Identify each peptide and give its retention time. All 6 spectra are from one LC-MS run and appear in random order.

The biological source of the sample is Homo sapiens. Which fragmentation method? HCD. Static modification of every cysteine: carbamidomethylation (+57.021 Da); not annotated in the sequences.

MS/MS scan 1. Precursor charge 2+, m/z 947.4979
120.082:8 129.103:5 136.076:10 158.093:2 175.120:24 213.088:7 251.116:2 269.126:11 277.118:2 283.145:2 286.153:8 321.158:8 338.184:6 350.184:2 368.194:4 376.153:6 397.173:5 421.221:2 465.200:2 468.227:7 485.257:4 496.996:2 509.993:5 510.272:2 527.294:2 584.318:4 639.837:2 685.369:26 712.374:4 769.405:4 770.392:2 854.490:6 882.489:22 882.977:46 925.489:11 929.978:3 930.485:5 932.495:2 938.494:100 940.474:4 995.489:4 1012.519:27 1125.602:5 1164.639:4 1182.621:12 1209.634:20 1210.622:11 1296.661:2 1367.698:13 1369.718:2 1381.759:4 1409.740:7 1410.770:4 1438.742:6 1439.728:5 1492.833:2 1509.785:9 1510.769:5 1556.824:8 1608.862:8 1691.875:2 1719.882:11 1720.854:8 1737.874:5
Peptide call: ERVAAGQGLPTESLFYR, almost certain
Labelled peaks: precursor-H2O++ (938.494) | y16++ (882.977) | y8 (1012.519) | y5 (685.369) | y1 (175.120) | b9 (882.489) | b12 (1209.634) | y12 (1367.698) | y10 (1182.621) | b2-NH3 (269.126) | b16 (1719.882) | imm(Y) (136.076) | y14 (1509.785) | y15 (1608.862) | imm(F) (120.082) | b2 (286.153) | y2-NH3 (321.158) | b15 (1556.824) | b14 (1409.740) | y3-NH3 (468.227) | y13 (1438.742) | y2 (338.184) | a9 (854.490) | y9 (1125.602) | y8-NH3 (995.489) | b8 (769.405) | y3 (485.257) | b3-NH3 (368.194) | a14 (1381.759) | b7 (712.374) | b6 (584.318) | b13 (1296.661) | b5-NH3 (510.272) | b5 (527.294) | y1-NH3 (158.093) | a16 (1691.875) | b13-H2O++ (639.837) | b15-NH3++ (770.392)
tR = 49.2 min

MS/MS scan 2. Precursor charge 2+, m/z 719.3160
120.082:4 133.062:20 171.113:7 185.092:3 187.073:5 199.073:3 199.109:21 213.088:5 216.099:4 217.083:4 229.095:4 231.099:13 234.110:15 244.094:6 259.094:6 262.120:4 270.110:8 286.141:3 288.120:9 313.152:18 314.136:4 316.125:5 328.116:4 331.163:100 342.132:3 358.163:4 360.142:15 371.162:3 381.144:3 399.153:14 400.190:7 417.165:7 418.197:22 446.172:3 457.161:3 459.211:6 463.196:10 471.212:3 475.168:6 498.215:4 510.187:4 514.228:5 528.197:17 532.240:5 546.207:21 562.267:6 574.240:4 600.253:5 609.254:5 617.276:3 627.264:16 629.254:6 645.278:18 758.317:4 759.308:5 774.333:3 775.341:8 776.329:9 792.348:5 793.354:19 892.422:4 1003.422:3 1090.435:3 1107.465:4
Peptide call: ADTEEVFNNSPTN, almost certain
Labelled peaks: y3 (331.163) | y4 (418.197) | b5 (546.207) | internal-PT (199.109) | y1 (133.062) | y7 (793.354) | y3-H2O (313.152) | b6 (645.278) | b5-H2O (528.197) | b6-H2O (627.264) | y2 (234.110) | internal-TEE (360.142) | b4-H2O (399.153) | internal-TE (231.099) | internal-FNNS (463.196) | b3 (288.120) | y7-NH3 (776.329) | b3-H2O (270.110) | y7-H2O (775.341) | internal-PT-CO (171.113) | y4-H2O (400.190) | b4 (417.165) | internal-DTEE (475.168) | y6-NH3 (629.254) | internal-EE (259.094) | internal-TEEV (459.211) | y5 (532.240) | b7 (792.348) | y5-H2O (514.228) | internal-TE-H2O (213.088) | internal-NNS (316.125) | b2 (187.073) | internal-EEV (358.163) | b10 (1107.465) | y3-NH3 (314.136) | internal-FN (262.120) | imm(F) (120.082) | y8 (892.422) | y2-NH3 (217.083) | internal-NN (229.095) | y2-H2O (216.099) | b7-H2O (774.333) | b10-NH3 (1090.435) | internal-TEE-H2O (342.132) | internal-SPT (286.141) | internal-SP (185.092)
tR = 39.5 min

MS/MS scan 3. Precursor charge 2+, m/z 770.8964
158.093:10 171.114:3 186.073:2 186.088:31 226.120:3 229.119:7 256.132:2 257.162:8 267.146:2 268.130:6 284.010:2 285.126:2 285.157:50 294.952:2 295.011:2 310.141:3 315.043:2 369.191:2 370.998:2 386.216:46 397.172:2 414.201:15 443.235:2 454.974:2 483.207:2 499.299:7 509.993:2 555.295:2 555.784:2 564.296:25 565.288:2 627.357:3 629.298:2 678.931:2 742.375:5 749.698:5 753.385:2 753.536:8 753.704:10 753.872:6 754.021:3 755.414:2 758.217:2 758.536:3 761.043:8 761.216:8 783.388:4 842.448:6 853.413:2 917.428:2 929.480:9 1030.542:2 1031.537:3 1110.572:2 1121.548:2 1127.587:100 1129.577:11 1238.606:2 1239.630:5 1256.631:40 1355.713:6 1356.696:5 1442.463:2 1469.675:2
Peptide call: NAVEPTSSQQIPNR, almost certain
Labelled peaks: y10 (1127.587) | b3 (285.157) | y3 (386.216) | y11 (1256.631) | b2 (186.088) | y10++ (564.296) | b4 (414.201) | a2 (158.093) | y8 (929.480) | a3 (257.162) | y4 (499.299) | internal-VE (229.119) | b3-NH3 (268.130) | y7 (842.448) | y12 (1355.713) | y5 (627.357) | internal-AV (171.114) | y9 13C (1031.537) | y10-NH3++ (555.784) | b4-NH3 (397.172) | y10-H2O++ (555.295) | y9 (1030.542) | y10-NH3 (1110.572) | y6 (755.414) | y11-H2O (1238.606) | b3-H2O (267.146) | y3-NH3 (369.191)
tR = 33.6 min

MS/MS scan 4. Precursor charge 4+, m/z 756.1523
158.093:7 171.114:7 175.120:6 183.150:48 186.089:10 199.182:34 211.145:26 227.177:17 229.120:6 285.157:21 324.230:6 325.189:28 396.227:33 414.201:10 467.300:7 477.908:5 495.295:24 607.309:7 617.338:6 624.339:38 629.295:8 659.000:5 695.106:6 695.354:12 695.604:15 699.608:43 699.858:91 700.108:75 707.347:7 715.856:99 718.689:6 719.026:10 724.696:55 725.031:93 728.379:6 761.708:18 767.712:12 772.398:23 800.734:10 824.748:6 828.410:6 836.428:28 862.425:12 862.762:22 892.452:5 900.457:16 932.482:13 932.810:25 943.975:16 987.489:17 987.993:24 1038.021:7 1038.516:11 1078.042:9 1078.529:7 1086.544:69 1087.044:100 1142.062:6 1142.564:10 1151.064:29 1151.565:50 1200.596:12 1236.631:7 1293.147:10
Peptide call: LLPINAVEPTSSQQIPNRETSEANKER, almost certain
Labelled peaks: y19++ 13C (1087.044) | y12++ (715.856) | y19+++ 13C (725.031) | y25++++ 13C (699.858) | y25++++ 13C2 (700.108) | y19++ (1086.544) | y19+++ (724.696) | y20++ 13C (1151.565) | y25++++ (699.608) | internal-PINAVE (624.339) | a2 (199.182) | internal-PINA (396.227) | y20++ (1151.064) | internal-PIN (325.189) | y14++ (836.428) | y25+++ 13C (932.810) | internal-PINAV (495.295) | y17++ 13C (987.993) | y13++ (772.398) | y23+++ 13C (862.762) | internal-NAV (285.157) | y17++ (987.489) | b2 (227.177) | y15++ (900.457) | y16++ (943.975) | y25+++ (932.482) | y23+++ (862.425) | y20+++ (767.712) | y21++ (1200.596) | y18++ 13C (1038.516) | y21+++ (800.734) | internal-NAVE (414.201) | y20-H2O++ 13C (1142.564) | y23++ (1293.147) | internal-PTSSQQ (629.295) | y18++ (1038.021) | y12-NH3++ (707.347) | y1-NH3 (158.093) | y6-H2O (728.379) | y1 (175.120) | y20-H2O++ (1142.062) | y5 (617.338) | b3 (324.230)
tR = 43.2 min

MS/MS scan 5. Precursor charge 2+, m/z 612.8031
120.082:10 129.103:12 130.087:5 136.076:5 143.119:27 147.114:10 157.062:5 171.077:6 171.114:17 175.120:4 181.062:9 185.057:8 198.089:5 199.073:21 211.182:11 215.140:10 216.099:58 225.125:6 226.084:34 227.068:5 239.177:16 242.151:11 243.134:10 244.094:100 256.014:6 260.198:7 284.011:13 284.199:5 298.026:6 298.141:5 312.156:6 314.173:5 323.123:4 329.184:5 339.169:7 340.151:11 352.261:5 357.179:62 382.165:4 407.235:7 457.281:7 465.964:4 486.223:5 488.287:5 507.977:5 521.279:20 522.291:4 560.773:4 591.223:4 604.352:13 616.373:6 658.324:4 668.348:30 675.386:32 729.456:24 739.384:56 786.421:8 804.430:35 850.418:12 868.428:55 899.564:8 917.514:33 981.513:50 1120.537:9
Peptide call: NELEAFNM(ox)LK, almost certain
Labelled peaks: b2 (244.094) | b3 (357.179) | a2 (216.099) | y6 (739.384) | y7 (868.428) | y8 (981.513) | y7-CH4SO (804.430) | b2-H2O (226.084) | y8-CH4SO (917.514) | y6-CH4SO (675.386) | y5 (668.348) | y4 (521.279) | y5-CH4SO (604.352) | y1-H2O (129.103) | y7-H2O (850.418) | b3-NH3 (340.151) | y1 (147.114) | internal-EL-CO (215.140) | internal-EL (243.134) | imm(F) (120.082) | y3 (407.235) | b3-H2O (339.169) | y4-CH4SO (457.281) | y2 (260.198) | internal-EL-H2O (225.125) | y1-NH3 (130.087) | b2-NH3 (227.068) | b4 (486.223) | internal-LEA (314.173) | a3 (329.184)
tR = 47.3 min

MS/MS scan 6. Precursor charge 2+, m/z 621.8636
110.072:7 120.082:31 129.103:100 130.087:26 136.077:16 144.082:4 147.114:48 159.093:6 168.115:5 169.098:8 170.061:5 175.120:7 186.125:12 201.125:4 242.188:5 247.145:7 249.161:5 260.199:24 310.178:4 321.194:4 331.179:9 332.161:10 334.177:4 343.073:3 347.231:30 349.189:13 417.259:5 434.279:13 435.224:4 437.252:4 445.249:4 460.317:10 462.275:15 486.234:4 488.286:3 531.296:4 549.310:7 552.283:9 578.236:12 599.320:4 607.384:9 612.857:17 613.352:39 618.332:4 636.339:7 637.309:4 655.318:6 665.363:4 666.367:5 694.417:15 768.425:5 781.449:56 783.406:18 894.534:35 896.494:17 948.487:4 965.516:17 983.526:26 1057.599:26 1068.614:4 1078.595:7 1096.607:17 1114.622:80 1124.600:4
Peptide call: KGYLSSFLSLK, almost certain
Labelled peaks: y1-H2O (129.103) | y10 (1114.622) | y7 (781.449) | y1 (147.114) | precursor-NH3++ (613.352) | y8 (894.534) | imm(F) (120.082) | y3 (347.231) | b9 (983.526) | y9 (1057.599) | y1-NH3 (130.087) | y2 (260.199) | b7 (783.406) | b9-H2O (965.516) | b10 (1096.607) | precursor-H2O++ (612.857) | b8 (896.494) | imm(Y) (136.077) | y6 (694.417) | b4 (462.275) | a4 (434.279) | b3 (349.189) | b2 (186.125) | y4 (460.317) | b3-NH3 (332.161) | y5 (607.384) | b3-H2O (331.179) | b2-NH3 (169.098) | b6 (636.339) | b5 (549.310) | b10-H2O (1078.595) | b2-H2O (168.115) | y2-H2O (242.188) | internal-GYL (334.177) | internal-LSSF (435.224) | a10 (1068.614) | b6-H2O (618.332) | b4-NH3 (445.249) | a3 (321.194) | b5-H2O (531.296) | internal-LS (201.125)
tR = 53.0 min